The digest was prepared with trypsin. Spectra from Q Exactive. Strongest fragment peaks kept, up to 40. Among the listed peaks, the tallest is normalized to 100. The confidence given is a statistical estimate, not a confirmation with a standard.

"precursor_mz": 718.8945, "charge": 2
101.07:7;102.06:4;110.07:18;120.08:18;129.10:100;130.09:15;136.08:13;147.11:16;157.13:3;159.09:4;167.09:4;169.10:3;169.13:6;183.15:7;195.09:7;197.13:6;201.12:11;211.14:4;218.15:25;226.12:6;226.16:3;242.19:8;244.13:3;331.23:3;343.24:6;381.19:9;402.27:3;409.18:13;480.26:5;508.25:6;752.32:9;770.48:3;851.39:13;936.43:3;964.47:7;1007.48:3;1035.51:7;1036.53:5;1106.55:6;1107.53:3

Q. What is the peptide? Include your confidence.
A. VDGHVDEVLAALKA 0.99

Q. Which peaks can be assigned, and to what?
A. Imm-E (102.06); Imm-H (110.07); y2-NH3 (201.12); y2 (218.15); a3 (244.13); y3 (331.23); y7 2+ (343.24); a4 (381.19); y4 (402.27); b4 (409.18); a5 (480.26); b5 (508.25); b7 (752.32); b8 (851.39); b9 (964.47); b10 (1035.51); b11 (1106.55)